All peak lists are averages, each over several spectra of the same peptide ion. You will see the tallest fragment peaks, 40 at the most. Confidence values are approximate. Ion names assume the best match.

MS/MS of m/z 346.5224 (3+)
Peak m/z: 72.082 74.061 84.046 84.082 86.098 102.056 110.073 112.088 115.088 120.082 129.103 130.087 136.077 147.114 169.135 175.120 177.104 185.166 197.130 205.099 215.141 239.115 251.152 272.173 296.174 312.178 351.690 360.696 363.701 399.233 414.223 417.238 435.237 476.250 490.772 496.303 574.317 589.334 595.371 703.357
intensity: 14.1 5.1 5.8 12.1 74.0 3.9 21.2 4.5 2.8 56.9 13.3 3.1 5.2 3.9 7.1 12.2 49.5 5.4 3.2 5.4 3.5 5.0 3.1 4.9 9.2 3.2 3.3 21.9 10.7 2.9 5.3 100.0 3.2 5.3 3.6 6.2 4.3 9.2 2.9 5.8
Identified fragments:
- y1, 175.12
- y2, 272.17
- y3, 435.24
- y4²⁺, 296.17
- y5²⁺, 360.70
- y6²⁺, 417.24
- y7²⁺, 490.77
- b2, 205.10
- y4-NH3, 574.32
- y5-NH3, 703.36
- y5-H2O²⁺, 351.69
- a2, 177.10
- internal IER, 399.23
- Imm-E-H2O, 84.05
- Imm-L/I, 86.10
- Imm-E, 102.06
- Imm-R-NH3, 112.09
- Imm-F, 120.08
- Imm-Y, 136.08
Leading candidate: GFIERYPR
Confidence: near certain
Modifications: none
Elemental formula: C48H72N14O12
Monoisotopic mass: 1036.5454 Da
Matched intensity: 72%
Stretches of unproven order: none

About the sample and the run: Species: Escherichia coli. For these spectra the fragmentation method was HCD.